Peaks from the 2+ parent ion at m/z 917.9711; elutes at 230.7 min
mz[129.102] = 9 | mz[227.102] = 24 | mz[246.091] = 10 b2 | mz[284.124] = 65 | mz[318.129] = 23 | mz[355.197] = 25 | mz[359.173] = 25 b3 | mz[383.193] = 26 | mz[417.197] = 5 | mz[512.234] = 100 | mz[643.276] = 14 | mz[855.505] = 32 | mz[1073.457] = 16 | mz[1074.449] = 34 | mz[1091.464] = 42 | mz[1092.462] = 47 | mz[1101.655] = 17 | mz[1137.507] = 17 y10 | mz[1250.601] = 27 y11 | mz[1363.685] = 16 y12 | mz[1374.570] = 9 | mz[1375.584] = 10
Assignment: MNLLLLEEADFVSANR, strong
Modified residues: none
Formula: C80H131N21O26S
Precursor mass error: -1.0 ppm
Matched intensity: 16%
Bonds covered: 5 of 15
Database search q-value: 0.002
Measured neutral mass: 1833.928 Da

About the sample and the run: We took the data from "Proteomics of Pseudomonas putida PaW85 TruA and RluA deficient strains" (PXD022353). Sample source (organism): Pseudomonas putida KT2440. The protein sample was treated with trypsin for digestion. Spectra from LTQ Orbitrap XL.